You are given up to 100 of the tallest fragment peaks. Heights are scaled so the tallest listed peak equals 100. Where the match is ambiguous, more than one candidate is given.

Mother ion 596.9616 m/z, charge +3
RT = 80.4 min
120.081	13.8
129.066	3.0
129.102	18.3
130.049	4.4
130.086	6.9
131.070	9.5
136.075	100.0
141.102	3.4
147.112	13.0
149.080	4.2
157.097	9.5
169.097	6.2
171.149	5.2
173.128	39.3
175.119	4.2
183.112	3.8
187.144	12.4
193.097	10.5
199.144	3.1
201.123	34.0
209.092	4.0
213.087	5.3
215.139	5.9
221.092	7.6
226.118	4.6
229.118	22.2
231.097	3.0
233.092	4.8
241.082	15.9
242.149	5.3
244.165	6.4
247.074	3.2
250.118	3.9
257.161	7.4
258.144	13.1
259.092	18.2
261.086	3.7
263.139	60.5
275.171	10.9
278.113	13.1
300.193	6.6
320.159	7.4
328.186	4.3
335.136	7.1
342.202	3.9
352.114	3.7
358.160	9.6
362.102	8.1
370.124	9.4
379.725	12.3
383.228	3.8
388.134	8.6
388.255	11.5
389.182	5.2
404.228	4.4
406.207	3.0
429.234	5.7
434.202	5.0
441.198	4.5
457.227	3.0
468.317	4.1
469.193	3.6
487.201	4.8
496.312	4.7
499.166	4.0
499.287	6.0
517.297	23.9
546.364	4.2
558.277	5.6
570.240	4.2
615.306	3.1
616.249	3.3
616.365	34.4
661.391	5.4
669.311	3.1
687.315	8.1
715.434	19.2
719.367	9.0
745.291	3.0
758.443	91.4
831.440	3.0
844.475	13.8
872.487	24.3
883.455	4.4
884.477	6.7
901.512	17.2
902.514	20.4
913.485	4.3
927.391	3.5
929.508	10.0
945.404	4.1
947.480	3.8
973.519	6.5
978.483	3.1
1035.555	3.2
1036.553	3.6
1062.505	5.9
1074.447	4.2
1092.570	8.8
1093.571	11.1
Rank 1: TVVEEEEEEVVEIQK [secure, 99%]
Theoretical neutral mass: 1787.8677 Da | Error: -2.6 ppm | Matched intensity: 33% | Residues the ladder does not order: T1-V2
Labelled peaks:
129.102 → y1-H2O
130.086 → y1-NH3
147.112 → y1
173.128 → a2
183.112 → b2-H2O
201.123 → b2
257.161 → y2-H2O
258.144 → y2-NH3
275.171 → y2
300.193 → b3
328.186 → int VVE
342.202 → int VEI
358.160 → int VEE
370.124 → int EEE-H2O
388.134 → int EEE
388.255 → y3
429.234 → b4
457.227 → int VVEE
487.201 → int VEEE
499.287 → y4-H2O
517.297 → y4
558.277 → b5
616.365 → y5
669.311 → b6-H2O
687.315 → b6
715.434 → y6
844.475 → y7
927.391 → b8-H2O
945.404 → b8
973.519 → y8
1074.447 → b9

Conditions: Material from Marchantia polymorpha was analysed. Enzyme: trypsin. Peptides were fragmented with HCD and the spectra were recorded on Orbitrap Exploris 480.